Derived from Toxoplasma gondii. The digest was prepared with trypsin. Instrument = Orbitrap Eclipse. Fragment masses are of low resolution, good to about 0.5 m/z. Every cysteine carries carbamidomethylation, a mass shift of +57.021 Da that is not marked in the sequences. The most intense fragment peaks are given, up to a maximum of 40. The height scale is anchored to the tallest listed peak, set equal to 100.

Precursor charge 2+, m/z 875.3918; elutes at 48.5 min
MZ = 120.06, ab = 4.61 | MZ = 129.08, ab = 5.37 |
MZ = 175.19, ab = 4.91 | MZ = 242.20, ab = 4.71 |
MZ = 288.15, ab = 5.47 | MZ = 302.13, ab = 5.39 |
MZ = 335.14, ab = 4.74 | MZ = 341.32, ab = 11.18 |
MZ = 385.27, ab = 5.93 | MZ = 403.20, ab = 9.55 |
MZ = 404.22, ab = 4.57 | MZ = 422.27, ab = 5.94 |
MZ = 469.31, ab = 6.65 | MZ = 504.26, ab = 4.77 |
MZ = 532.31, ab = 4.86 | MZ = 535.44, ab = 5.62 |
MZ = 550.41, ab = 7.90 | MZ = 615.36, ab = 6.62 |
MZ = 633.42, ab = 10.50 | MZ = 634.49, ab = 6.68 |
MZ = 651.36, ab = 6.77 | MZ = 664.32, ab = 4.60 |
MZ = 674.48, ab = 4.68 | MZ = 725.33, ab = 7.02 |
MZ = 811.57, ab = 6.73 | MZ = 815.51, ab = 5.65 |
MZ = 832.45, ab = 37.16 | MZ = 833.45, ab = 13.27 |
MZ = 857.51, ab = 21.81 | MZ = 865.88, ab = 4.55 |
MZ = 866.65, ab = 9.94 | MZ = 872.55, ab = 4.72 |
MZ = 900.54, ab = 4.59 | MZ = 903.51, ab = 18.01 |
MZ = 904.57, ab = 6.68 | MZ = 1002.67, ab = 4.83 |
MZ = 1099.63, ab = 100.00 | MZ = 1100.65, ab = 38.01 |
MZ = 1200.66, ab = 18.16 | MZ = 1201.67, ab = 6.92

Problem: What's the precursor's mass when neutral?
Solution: Applying (m/z − 1.00728) × 2 yields 1748.769 Da.

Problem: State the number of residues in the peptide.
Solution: 16 amino acid residues.

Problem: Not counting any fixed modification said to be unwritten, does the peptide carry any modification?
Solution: No modifications to list.

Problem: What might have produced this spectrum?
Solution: TADDFTPVAPAAEECR
How sure: 99%

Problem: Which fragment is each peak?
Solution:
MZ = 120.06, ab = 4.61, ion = immonium F | MZ = 129.08, ab = 5.37, ion = unknown |
MZ = 175.19, ab = 4.91, ion = y1 | MZ = 242.20, ab = 4.71, ion = unknown |
MZ = 288.15, ab = 5.47, ion = b3 | MZ = 302.13, ab = 5.39, ion = unknown |
MZ = 335.14, ab = 4.74, ion = y2 | MZ = 341.32, ab = 11.18, ion = unknown |
MZ = 385.27, ab = 5.93, ion = b4-18 | MZ = 403.20, ab = 9.55, ion = b4 |
MZ = 404.22, ab = 4.57, ion = unknown | MZ = 422.27, ab = 5.94, ion = unknown |
MZ = 469.31, ab = 6.65, ion = unknown | MZ = 504.26, ab = 4.77, ion = unknown |
MZ = 532.31, ab = 4.86, ion = b5-18 | MZ = 535.44, ab = 5.62, ion = unknown |
MZ = 550.41, ab = 7.90, ion = unknown | MZ = 615.36, ab = 6.62, ion = unknown |
MZ = 633.42, ab = 10.50, ion = b6-18 | MZ = 634.49, ab = 6.68, ion = unknown |
MZ = 651.36, ab = 6.77, ion = b6 | MZ = 664.32, ab = 4.60, ion = y5 |
MZ = 674.48, ab = 4.68, ion = y12^2 | MZ = 725.33, ab = 7.02, ion = unknown |
MZ = 811.57, ab = 6.73, ion = unknown | MZ = 815.51, ab = 5.65, ion = y7-17 |
MZ = 832.45, ab = 37.16, ion = y7 | MZ = 833.45, ab = 13.27, ion = y7+i |
MZ = 857.51, ab = 21.81, ion = unknown | MZ = 865.88, ab = 4.55, ion = unknown |
MZ = 866.65, ab = 9.94, ion = parent-18^2 | MZ = 872.55, ab = 4.72, ion = unknown |
MZ = 900.54, ab = 4.59, ion = b9-18 | MZ = 903.51, ab = 18.01, ion = y8 |
MZ = 904.57, ab = 6.68, ion = y8+i | MZ = 1002.67, ab = 4.83, ion = y9 |
MZ = 1099.63, ab = 100.00, ion = y10 | MZ = 1100.65, ab = 38.01, ion = y10+i |
MZ = 1200.66, ab = 18.16, ion = y11 | MZ = 1201.67, ab = 6.92, ion = y11+i

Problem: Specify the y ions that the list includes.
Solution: y1, y2, y5, y7, y8, y9, y10, y11 and y12.

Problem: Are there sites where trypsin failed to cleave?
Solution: It has none.

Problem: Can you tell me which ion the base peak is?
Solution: The signal at m/z 1099.63 corresponds to y10, namely the last 10 residues (PVAPAAEECR), charge 1+.